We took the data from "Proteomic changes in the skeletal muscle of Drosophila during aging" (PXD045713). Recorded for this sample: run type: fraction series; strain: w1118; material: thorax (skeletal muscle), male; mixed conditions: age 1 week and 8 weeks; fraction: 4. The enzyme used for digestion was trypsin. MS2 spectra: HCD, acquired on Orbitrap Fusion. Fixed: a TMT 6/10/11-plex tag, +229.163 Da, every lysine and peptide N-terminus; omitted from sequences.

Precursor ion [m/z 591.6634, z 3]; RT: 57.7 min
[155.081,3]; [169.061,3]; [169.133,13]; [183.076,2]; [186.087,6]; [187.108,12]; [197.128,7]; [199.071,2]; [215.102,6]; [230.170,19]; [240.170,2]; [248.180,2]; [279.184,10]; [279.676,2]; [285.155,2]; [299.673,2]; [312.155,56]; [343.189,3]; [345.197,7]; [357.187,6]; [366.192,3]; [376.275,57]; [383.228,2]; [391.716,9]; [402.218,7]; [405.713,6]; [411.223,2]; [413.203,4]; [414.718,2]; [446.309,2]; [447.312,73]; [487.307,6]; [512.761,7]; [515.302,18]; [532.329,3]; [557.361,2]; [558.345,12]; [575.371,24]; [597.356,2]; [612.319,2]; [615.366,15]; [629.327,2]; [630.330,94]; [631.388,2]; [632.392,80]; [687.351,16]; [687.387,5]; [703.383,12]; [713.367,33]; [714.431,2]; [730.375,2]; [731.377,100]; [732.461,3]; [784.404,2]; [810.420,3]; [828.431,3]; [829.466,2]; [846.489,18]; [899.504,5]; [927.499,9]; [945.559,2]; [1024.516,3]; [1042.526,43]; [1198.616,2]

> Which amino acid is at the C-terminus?
Lysine, K.

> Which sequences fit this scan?
1) DGLDTPVDVGQAK	99%

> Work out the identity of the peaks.
731.377 -> b5+ | 630.330 -> b4+ | 632.392 -> y4+ | 447.312 -> y2+ | 376.275 -> y1+ | 312.155 -> internal-PVD | 1042.526 -> b8+ | 713.367 -> b5-H2O+ | 575.371 -> y3+ | 230.170 -> tag ion | 846.489 -> y6+ | 515.302 -> b3+ | 615.366 -> y4-NH3+ | 169.133 -> internal-PV-CO | 703.383 -> a5+ | 187.108 -> internal-VD-CO | 558.345 -> y3-NH3+ | 927.499 -> b7+ | 345.197 -> b1+ | 402.218 -> b2+ | 197.128 -> internal-PV | 487.307 -> a3+ | 186.087 -> internal-GQ | 215.102 -> internal-VD | 899.504 -> a7+ | 413.203 -> internal-DTPV | 828.431 -> b6+ | 810.420 -> b6-H2O+ | 1024.516 -> b8-H2O+ | 557.361 -> y3-H2O+ | 945.559 -> y7+ | 829.466 -> y6-NH3+ | 1198.616 -> b10+ | 279.676 -> y3-NH3++ | 612.319 -> b4-H2O+ | 285.155 -> internal-VGQ | 411.223 -> internal-PVDV | 714.431 -> y5-NH3+

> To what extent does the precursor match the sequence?
Theory gives m/z 591.6647; the error is then -2.1 ppm.

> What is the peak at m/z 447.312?
m/z 447.312, ion y2+, the last 2 residues (AK), charge 1+.

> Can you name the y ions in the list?
y1, y2, y3, y4, y6 and y7.

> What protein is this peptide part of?
Annexin B10 (AnxB10, P22465), residues 162 to 174.